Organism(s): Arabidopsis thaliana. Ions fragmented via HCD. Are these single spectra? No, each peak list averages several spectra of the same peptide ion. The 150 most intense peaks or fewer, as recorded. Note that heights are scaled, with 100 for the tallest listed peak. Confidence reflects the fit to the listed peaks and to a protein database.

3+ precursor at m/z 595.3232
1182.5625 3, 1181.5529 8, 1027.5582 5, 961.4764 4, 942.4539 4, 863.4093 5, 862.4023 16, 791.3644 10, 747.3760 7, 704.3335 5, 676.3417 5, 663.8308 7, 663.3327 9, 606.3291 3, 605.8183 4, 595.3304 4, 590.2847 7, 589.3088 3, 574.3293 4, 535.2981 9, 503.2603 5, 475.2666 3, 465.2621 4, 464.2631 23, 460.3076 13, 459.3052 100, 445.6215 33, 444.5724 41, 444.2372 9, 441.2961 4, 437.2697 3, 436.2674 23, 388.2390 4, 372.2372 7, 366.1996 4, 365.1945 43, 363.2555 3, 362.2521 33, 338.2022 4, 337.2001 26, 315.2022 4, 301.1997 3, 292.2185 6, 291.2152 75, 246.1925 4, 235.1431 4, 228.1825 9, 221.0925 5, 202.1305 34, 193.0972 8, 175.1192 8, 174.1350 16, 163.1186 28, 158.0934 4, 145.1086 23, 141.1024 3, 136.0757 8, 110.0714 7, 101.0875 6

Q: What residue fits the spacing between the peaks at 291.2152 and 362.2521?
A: The spacing of 71.0369 matches alanine (A), whose residue mass is 71.0371.

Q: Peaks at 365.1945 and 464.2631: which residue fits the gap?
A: Delta = 99.0686; match: valine (V) (residue mass 99.0684).

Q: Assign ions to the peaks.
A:
| m/z | ion |
|---|---|
| 291.2152 | y1 +K[+144.1021] |
| 362.2521 | y2 +A |
| 459.3052 | y3 +P |
| 574.3293 | y4 +D |
| 202.1305 | b1 +[+144.1021]-G |
| 365.1945 | b2 +Y |
| 464.2631 | b3 +V |
| 535.2981 | b4 +A |
| 605.8183 | b9++ |
| 663.3327 | b10++ +D |
| 747.3760 | b12++ +PA |
| 441.2961 | y3-H2O |
| 174.1350 | a1 |
| 337.2001 | a2 |
| 436.2674 | a3 |
| 595.3304 | p+++ |
| 475.2666 | internal SK[+144.1021]D |
| 503.2603 | internal K[+144.1021]DD |
| 589.3088 | internal NSK[+144.1021]D |
| 590.2847 | internal SK[+144.1021]DD |
| 136.0757 | imm. Y |
| 145.1086 | intact tag |
| 292.2185 | y1 isotope |
| 338.2022 | a2 isotope |
| 363.2555 | y2 isotope |
| 366.1996 | b2 isotope |
| 437.2697 | a3 isotope |
| 460.3076 | y3 isotope |
| 465.2621 | b3 isotope |
| 606.3291 | b9++ isotope |
| 663.8308 | b10++ isotope |

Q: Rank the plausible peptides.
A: [+144.1021]-GYVASNSK[+144.1021]DDPAK[+144.1021] 0.99

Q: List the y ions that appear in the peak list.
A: y1, y2, y3 and y4.